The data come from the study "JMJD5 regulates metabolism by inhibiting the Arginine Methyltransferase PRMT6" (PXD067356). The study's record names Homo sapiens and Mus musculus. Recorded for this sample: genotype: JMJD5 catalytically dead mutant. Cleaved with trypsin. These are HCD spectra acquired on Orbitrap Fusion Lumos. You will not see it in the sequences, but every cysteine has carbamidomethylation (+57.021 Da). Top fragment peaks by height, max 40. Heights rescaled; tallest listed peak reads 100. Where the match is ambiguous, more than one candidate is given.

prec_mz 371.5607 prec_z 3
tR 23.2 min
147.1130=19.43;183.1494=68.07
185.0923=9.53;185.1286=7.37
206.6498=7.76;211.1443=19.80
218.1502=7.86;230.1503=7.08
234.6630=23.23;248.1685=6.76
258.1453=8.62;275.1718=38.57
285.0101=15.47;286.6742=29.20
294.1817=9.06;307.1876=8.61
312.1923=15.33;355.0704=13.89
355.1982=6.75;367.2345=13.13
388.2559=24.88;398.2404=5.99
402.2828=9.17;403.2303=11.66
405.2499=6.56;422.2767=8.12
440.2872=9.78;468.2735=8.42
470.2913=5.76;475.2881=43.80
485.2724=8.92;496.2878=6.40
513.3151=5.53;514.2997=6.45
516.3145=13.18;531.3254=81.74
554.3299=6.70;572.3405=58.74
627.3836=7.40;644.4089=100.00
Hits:
  TKPLTPSIGAK, 0.99
Monoisotopic mass: 1111.6601 Da
Precursor error: +0.1 ppm
Cleavages seen: 8 of 10
Protein: Cyclin-dependent kinase 13 (CDK13, Q14004)
Protein positions: 584-594
Organism: Homo sapiens
Precursor neutral mass: 1111.660 Da
Residues whose order the peaks leave open: T1-K2, P3-L4
Ions assigned: 147.11 y1; 218.15 y2; 230.15 b2; 258.15 y3-NH3; 275.17 y3; 286.67 y6++; 294.18 int PLT-H2O; 312.19 int PLT; 355.20 int PSIG; 388.26 y4; 422.28 b4-H2O; 440.29 b4; 475.29 y5; 554.33 y6-H2O; 572.34 y6